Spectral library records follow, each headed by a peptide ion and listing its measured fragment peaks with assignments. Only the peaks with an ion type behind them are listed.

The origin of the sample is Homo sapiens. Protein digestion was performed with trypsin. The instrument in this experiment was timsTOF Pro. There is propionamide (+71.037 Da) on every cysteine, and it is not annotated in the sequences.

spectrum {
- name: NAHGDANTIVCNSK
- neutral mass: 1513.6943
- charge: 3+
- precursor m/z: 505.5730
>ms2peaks
[305.139,0.045] = b3-H2O,
[340.642,0.037] = b7²⁺,
[348.189,0.060] = y3,
[382.652,0.063] = b8-NH3²⁺,
[495.199,0.059] = b5,
[522.234,0.379] = y4,
[566.235,0.226] = b6,
[621.303,1.000] = y5,
[663.248,0.036] = b7-NH3,
[680.275,0.303] = b7,
[717.365,0.036] = y6-NH3,
[734.386,0.171] = y6,
[763.312,0.188] = b8-H2O,
[781.325,0.383] = b8,
[894.409,0.033] = b9
}
Reliability: 99%

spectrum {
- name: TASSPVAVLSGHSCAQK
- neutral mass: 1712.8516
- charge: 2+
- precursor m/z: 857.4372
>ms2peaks
[347.155,0.128] = b4,
[367.234,0.143] = internal PVAV,
[444.210,0.209] = b5,
[543.279,0.126] = b6,
[567.353,0.141] = internal PVAVLS,
[596.301,0.114] = b7-H2O,
[614.318,0.230] = b7,
[684.358,1.000] = y13²⁺,
[695.375,0.229] = b8-H2O,
[713.387,0.200] = b8,
[727.322,0.129] = y6-NH3,
[727.880,0.222] = y14²⁺,
[744.349,0.443] = y6,
[801.372,0.439] = y7,
[848.931,0.218] = prec-NH3²⁺,
[888.396,0.643] = y8,
[1001.477,0.826] = y9,
[1100.548,0.416] = y10,
[1171.585,0.659] = y11,
[1367.714,0.347] = y13
}
Reliability: 99%

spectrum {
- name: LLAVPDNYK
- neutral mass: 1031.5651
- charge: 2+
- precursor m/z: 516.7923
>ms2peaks
[227.176,0.095] = b2,
[298.213,0.149] = b3,
[327.132,0.064] = internal PDN,
[424.219,0.233] = y3,
[490.192,0.102] = internal PDNY,
[539.251,0.065] = y4,
[619.273,0.131] = y5-NH3,
[636.301,1.000] = y5,
[735.368,0.117] = y6,
[806.403,0.257] = y7,
[919.483,0.075] = y8
}
Reliability: 99%

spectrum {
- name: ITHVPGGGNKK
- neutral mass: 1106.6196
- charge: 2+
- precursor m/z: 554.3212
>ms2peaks
[209.142,0.022] = internal HV-CO,
[237.134,0.015] = internal HV,
[334.189,0.107] = b3-H2O,
[338.183,0.044] = internal THV,
[352.199,0.254] = b3,
[383.170,0.045] = internal PGGGN,
[423.274,0.059] = a4,
[446.274,0.015] = y4,
[447.253,0.035] = y9²⁺,
[451.268,0.082] = b4,
[497.779,0.052] = y10²⁺,
[503.296,0.029] = y5,
[511.263,0.119] = internal PGGGNK,
[560.316,0.066] = y6,
[640.346,0.097] = y7-NH3,
[657.370,1.000] = y7,
[756.435,0.145] = y8,
[893.497,0.054] = y9,
[994.540,0.017] = y10
}
Reliability: 99%